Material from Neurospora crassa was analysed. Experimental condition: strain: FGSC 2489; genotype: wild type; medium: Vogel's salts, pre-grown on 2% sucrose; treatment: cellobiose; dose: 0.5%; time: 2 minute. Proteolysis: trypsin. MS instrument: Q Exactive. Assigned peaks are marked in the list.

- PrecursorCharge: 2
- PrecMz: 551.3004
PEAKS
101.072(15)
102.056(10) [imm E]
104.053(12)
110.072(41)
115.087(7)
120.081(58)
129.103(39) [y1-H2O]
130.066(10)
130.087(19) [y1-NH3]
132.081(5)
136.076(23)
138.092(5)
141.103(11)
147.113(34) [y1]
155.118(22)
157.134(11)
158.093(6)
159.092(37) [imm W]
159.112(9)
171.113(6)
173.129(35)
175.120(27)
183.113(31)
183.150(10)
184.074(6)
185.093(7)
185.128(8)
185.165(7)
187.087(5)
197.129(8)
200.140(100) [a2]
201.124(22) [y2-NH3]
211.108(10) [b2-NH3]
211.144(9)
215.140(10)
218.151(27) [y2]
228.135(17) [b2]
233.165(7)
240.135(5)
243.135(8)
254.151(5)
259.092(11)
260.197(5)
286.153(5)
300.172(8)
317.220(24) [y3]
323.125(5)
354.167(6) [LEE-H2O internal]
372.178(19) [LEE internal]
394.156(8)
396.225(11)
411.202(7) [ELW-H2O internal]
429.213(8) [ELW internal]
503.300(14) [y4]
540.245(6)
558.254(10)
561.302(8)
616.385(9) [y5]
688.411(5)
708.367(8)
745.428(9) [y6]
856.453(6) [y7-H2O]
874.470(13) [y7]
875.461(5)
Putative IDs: {"NLEELWVAK": "firm, 99%"}
Modified residues: none
Molecular formula: C51H80N12O15
Calculated mass: 1100.5866 Da
Mass error: -0.3 ppm
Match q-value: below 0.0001
Taxon: Neurospora crassa